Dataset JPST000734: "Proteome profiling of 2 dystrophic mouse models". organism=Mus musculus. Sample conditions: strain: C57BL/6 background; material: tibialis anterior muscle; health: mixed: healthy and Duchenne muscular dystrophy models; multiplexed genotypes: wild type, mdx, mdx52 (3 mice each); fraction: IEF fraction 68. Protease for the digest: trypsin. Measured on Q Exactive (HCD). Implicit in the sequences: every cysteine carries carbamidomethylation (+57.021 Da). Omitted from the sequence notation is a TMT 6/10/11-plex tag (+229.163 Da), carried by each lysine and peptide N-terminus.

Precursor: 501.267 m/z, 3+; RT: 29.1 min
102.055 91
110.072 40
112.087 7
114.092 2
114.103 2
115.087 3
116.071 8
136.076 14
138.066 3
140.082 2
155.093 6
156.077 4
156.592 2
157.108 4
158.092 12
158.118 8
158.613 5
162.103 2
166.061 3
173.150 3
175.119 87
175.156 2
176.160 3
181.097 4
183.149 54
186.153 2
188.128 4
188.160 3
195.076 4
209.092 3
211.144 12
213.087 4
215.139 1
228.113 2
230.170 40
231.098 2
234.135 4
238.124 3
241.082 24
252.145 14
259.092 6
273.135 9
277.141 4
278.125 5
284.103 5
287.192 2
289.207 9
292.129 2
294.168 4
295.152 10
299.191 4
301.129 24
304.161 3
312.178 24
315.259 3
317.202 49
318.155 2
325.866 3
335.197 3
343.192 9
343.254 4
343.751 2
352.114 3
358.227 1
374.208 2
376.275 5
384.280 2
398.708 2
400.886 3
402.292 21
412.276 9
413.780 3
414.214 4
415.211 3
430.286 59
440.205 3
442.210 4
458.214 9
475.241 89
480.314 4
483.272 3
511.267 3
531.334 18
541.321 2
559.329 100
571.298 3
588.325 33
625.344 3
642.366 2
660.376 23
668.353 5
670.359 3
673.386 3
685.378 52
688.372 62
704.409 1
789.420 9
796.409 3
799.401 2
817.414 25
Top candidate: SLEEEPIYHR (prob. 0.99)
PTMs: only the fixed ones
Chemical formula: C64[13C]4H105N16[15N]O21
Bonds covered: 9 of 9
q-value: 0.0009
Species: Mus musculus
Fragment assignments:
- 102.055: imm. E
- 110.072: imm. H
- 112.087: imm. R-NH3
- 136.076: imm. Y
- 156.592: y2^2
- 157.108: y1-H2O
- 158.092: y1-NH3
- 175.119: y1
- 183.149: internal PI-CO
- 211.144: internal PI
- 230.170: whole tag
- 231.098: internal EE-CO
- 238.124: y3^2
- 241.082: internal EE-H2O
- 259.092: internal EE
- 273.135: internal YH-CO
- 289.207: a1
- 294.168: y2-H2O
- 295.152: y2-NH3
- 301.129: internal YH
- 312.178: y2
- 317.202: b1
- 343.192: y5^2
- 374.208: internal PIY
- 398.708: y6-H2O^2
- 402.292: a2
- 412.276: b2-H2O
- 414.214: internal IYH
- 430.286: b2
- 458.214: y3-NH3
- 475.241: y3
- 511.267: internal PIYH
- 531.334: a3
- 541.321: b3-H2O
- 559.329: b3
- 571.298: y4-NH3
- 588.325: y4
- 660.376: a4
- 668.353: y5-NH3
- 670.359: b4-H2O
- 685.378: y5
- 688.372: b4
- 789.420: a5
- 796.409: y6-H2O
- 799.401: b5-H2O
- 817.414: b5